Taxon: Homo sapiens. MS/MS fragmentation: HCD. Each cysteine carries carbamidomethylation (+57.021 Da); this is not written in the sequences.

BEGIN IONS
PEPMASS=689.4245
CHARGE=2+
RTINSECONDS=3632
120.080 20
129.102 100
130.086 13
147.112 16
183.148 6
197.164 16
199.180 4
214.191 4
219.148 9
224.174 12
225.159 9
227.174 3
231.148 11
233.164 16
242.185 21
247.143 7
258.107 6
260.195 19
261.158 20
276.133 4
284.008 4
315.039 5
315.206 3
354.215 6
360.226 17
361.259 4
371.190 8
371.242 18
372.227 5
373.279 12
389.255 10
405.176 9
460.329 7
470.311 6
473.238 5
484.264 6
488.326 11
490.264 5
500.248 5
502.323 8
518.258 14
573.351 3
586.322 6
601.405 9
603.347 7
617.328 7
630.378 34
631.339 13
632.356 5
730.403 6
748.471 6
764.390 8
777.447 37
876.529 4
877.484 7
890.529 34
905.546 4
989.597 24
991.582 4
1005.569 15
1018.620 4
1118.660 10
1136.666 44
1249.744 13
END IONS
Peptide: KLFVLFGAEILK
Certainty: 0.99
Other possibilities: nothing close
Mods: none
Molecular formula: C69H112N14O15
Matched intensity: 80%
Organism: Homo sapiens
Observed mass: 1376.834 Da
Order taken from the database: G7-A8
Marked peaks: y1 +K at 147.112 | y2 +L at 260.195 | y3 +I at 373.279 | y4 +E at 502.323 | y6 +GA at 630.378 | y7 +F at 777.447 | y8 +L at 890.529 | y9 +V at 989.597 | y10 +F at 1136.666 | y11 +L at 1249.744 | b2 +KL at 242.185 | b3 +F at 389.255 | b4 +V at 488.326 | b5 +L at 601.405 | b6 +F at 748.471 | b8 +GA at 876.529 | b9 +E at 1005.569 | b10 +I at 1118.660 | y1-H2O at 129.102 | y1-NH3 at 130.086 | b2-H2O at 224.174 | b2-NH3 at 225.159 | b3-H2O at 371.242 | b3-NH3 at 372.227 | b4-H2O at 470.311 | a2 at 214.191 | a3 at 361.259 | a4 at 460.329 | IL-CO internal at 199.180 | FV-CO internal at 219.148 | IL internal at 227.174 | LF-CO internal at 233.164 | FV internal at 247.143 | GAE internal at 258.107 | LF internal at 261.158 | FGA internal at 276.133 | LFV internal at 360.226 | GAEI internal at 371.190 | FGAE internal at 405.176 | Imm-F at 120.080